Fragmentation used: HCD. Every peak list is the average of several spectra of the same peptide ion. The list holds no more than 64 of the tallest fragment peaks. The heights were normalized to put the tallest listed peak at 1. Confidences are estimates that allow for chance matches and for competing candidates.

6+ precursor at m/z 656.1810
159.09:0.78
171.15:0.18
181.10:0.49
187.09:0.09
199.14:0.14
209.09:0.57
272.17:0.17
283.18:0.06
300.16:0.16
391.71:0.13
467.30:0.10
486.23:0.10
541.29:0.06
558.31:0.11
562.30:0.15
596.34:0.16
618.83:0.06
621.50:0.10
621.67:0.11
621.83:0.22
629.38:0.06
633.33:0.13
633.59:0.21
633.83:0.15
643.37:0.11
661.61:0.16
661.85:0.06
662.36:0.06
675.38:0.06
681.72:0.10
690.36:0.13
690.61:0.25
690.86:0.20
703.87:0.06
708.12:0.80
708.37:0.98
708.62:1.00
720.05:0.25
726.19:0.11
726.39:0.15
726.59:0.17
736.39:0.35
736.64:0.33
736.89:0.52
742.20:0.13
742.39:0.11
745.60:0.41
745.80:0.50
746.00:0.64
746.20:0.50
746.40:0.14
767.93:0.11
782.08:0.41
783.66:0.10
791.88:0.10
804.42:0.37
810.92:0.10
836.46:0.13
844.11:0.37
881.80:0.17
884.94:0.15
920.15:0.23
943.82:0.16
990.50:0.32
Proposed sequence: Q(pyro)PPGKALEWLADIWWDDKKHYNPSLKDRLTISK
Estimated probability: 0.99
PTMs: cyclisation to pyroglutamate on Q1
Backbone bonds with an ion: 16 of 32
Order not shown by the fragments: Q1-P2, P3-A6, Y21-N22, P23-K33
What each peak is: Imm-W 159.09; a_2 181.10; b_2 209.09; y_5-H2O++ 272.17; PGK internal 283.18; LAD internal 300.16; PGKAL internal 467.30; WLAD internal 486.23; b_6 562.30; PGKALE internal 596.34; y_31^6 621.50; y_31^6 isotope 621.67; y_31^6 2nd isotope 621.83; y_11++ 629.38; y_16+++ 643.37; b_7 675.38; y_17+++ 681.72; y_18+++ 720.05; y_13++ 767.93; y_19+++ 782.08; b_8 804.42; y_14++ 836.46; y_20+++ 844.11; y_21+++ 881.80; y_22+++ 920.15; y_23+++ 943.82; b_9 990.50